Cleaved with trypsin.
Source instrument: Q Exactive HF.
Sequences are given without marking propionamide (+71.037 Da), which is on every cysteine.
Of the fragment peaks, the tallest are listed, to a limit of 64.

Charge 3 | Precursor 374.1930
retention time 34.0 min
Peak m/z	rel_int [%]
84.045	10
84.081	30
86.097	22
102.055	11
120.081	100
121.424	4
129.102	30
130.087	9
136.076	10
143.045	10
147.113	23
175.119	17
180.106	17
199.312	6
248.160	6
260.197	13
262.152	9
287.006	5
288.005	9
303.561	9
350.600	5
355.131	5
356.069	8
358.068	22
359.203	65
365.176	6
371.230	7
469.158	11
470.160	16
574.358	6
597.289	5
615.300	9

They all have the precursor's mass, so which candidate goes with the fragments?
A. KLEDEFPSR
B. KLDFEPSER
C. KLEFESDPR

Final answer: A, KLEDEFPSR. Matched b and y ions per candidate: 6 for A, 1 for B and 2 for C.

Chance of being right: 99%
Marked peaks: immonium E-18 = 84.045, immonium K-17 = 84.081, immonium L/I = 86.097, immonium E = 102.055, immonium F = 120.081, y1 = 175.119, y3^2+ = 180.106, y2 = 262.152, y3 = 359.203, b3 = 371.230, b5-18 = 597.289, b5 = 615.300